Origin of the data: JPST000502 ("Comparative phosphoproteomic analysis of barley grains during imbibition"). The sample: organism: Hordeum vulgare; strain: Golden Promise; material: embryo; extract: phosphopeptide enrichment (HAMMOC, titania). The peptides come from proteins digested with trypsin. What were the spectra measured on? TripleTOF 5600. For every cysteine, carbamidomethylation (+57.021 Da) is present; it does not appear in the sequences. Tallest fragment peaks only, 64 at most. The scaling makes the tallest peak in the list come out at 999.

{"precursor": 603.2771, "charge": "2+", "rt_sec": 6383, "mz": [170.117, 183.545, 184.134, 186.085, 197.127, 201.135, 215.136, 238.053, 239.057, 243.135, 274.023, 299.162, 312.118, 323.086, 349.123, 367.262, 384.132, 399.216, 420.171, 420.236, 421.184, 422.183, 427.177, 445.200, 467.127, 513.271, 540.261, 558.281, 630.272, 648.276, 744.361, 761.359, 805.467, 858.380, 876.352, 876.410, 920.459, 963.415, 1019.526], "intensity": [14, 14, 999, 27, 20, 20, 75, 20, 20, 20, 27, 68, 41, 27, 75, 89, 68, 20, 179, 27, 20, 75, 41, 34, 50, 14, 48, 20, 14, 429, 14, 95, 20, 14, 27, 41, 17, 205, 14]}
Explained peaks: y3 422.183; y5 648.276; y6 761.359; y8 963.415; b2 243.135; b4 445.200; b5 558.281; y5-18 630.272; y7-18 858.380; b4-18 427.177; b5-18 540.261; a2 215.136
Leading candidate: ELSDLPESCR
Match probability: 0.90
Theoretical neutral mass: 1204.5394 Da
Precursor error: +0.2 ppm
Intensity explained: 35%
Bonds covered: 4 of 9
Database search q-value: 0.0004
Observed mass: 1204.540 Da
Residues the ladder does not order: E1-L2, S3-D4, P6-E7, S8-R10